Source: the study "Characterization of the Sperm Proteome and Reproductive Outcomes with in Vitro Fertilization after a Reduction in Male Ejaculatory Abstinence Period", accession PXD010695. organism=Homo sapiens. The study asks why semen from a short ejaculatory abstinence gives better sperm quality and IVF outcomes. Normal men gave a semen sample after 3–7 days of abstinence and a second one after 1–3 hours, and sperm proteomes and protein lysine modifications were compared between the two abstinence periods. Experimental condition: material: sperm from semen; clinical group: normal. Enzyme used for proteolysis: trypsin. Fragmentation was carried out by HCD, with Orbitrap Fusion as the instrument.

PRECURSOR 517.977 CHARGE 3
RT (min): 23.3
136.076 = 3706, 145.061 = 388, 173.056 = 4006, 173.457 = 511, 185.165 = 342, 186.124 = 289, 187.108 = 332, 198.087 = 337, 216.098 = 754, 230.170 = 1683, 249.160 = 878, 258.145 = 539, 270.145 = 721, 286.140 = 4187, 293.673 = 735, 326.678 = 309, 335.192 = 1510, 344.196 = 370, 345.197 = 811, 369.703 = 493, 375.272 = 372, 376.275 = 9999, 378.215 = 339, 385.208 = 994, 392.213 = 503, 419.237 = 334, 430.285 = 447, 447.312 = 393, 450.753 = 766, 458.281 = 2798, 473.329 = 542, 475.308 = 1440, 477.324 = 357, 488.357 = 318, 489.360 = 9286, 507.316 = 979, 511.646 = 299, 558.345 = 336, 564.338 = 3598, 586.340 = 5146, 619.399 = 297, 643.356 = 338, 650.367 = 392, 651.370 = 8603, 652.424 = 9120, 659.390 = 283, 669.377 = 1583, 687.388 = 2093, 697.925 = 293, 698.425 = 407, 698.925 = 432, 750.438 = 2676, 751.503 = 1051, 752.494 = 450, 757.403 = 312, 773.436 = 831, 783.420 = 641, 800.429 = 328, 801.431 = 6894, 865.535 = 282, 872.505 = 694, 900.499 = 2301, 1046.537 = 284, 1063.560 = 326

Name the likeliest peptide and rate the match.
[TMT6plex]-DIQTNVYIK[TMT6plex] (confidence 99%)

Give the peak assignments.
y1 = 376.275 | y2 = 489.360 | y3 = 652.424 | b5 = 801.431 | b3 = 586.340 | immonium Y = 136.076 | b2 = 458.281 | b6 = 900.499 | b4 = 687.388 | intact tag = 230.170 | b4-18 = 669.377 | a5 = 773.436 | b1 = 345.197 | int. TN = 216.098 | a6 = 872.505 | b5-18 = 783.420 | a2 = 430.285 | int. TN-18 = 198.087 | a3 = 558.345 | b7 = 1063.560 | b7-17 = 1046.537 | a4 = 659.390 | y5 = 865.535

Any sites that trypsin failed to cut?
None present.

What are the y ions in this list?
y1, y2, y3 and y5.

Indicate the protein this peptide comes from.
26S proteasome non-ATPase regulatory subunit 8 (PSMD8, P48556), residues 219 to 227.